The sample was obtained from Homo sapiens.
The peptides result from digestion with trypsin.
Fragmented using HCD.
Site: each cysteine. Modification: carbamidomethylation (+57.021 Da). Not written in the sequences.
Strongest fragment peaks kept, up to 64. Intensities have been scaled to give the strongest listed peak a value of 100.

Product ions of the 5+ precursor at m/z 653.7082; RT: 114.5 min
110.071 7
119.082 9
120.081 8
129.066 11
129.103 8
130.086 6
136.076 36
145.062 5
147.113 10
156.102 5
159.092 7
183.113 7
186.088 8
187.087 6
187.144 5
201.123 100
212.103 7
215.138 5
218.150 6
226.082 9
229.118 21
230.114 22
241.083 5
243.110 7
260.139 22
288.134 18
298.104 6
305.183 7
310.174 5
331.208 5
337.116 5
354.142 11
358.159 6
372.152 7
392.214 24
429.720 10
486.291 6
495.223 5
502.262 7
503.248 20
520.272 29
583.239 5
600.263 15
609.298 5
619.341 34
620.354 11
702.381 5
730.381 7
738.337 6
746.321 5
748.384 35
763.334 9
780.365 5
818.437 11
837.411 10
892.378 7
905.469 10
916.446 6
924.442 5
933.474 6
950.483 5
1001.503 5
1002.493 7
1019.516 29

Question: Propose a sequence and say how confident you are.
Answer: DIENQYETQITQIEHEVSSSGQEVQSSAK - 99%

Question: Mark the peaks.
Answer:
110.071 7 imm H
119.082 9 none
120.081 8 none
129.066 11 none
129.103 8 y1-H2O
130.086 6 y1-NH3
136.076 36 imm Y
145.062 5 internal SG
147.113 10 y1
156.102 5 none
159.092 7 none
183.113 7 none
186.088 8 internal GQ
187.087 6 none
187.144 5 internal IT-CO
201.123 100 a2
212.103 7 internal TQ-H2O
215.138 5 internal IT
218.150 6 y2
226.082 9 none
229.118 21 b2
230.114 22 internal TQ
241.083 5 none
243.110 7 internal NQ
260.139 22 none
288.134 18 none
298.104 6 none
305.183 7 y3
310.174 5 y6++
331.208 5 none
337.116 5 none
354.142 11 internal ENQ-H2O
358.159 6 b3
372.152 7 internal ENQ
392.214 24 y4
429.720 10 y8-H2O++
486.291 6 none
495.223 5 internal EHEV
502.262 7 y5-H2O
503.248 20 y5-NH3
520.272 29 y5
583.239 5 b5-NH3
600.263 15 b5
609.298 5 none
619.341 34 y6
620.354 11 none
702.381 5 none
730.381 7 y7-H2O
738.337 6 none
746.321 5 none
748.384 35 y7
763.334 9 b6
780.365 5 y15++
818.437 11 none
837.411 10 none
892.378 7 b7
905.469 10 none
916.446 6 y9-NH3
924.442 5 none
933.474 6 y9
950.483 5 none
1001.503 5 none
1002.493 7 y10-H2O
1019.516 29 none